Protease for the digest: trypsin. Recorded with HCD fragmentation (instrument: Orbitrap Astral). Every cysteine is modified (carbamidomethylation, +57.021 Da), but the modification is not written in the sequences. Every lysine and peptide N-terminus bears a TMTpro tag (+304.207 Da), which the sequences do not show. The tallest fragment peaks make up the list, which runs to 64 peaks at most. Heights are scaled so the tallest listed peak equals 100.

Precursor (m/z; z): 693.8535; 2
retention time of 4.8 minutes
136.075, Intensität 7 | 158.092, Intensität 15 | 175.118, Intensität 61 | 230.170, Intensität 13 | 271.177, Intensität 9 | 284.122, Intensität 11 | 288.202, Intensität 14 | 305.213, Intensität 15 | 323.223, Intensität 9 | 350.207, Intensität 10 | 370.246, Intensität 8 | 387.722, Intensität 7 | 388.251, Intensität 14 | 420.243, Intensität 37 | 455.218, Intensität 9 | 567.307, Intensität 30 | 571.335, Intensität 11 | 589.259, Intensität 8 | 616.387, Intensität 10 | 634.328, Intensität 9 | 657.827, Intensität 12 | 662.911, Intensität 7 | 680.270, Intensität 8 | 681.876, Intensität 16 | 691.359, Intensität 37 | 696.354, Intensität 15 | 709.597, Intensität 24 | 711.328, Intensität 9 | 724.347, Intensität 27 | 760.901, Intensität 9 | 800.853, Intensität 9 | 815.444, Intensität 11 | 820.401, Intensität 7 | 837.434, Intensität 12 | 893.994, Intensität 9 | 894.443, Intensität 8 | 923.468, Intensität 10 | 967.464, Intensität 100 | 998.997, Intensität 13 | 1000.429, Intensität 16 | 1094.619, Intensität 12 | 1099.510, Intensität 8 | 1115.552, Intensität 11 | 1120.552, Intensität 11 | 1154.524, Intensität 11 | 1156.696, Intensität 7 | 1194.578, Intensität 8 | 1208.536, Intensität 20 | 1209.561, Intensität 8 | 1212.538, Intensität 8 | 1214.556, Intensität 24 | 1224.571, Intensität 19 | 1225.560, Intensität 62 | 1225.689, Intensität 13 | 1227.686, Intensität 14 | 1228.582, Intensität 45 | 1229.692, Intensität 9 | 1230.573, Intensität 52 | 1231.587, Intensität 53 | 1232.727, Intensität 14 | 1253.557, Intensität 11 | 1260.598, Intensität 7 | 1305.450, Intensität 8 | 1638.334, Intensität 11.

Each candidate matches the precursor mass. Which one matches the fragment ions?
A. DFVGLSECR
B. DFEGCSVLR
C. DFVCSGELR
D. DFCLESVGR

Choose B, DFEGCSVLR. Matched b and y ions: 5 for A, 11 for B, 7 for C and 5 for D.

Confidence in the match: 99%
Fragment ions:
- 967.464: y8
- 175.118: y1
- 691.359: y6
- 420.243: b1
- 567.307: b2
- 1000.429: b6
- 696.354: b3
- 158.092: y1-NH3
- 305.213: tag ion
- 288.202: y2
- 271.177: y2-NH3
- 634.328: y5
- 1194.578: b8-H2O
- 370.246: y3-NH3
- 1099.510: b7
- 820.401: y7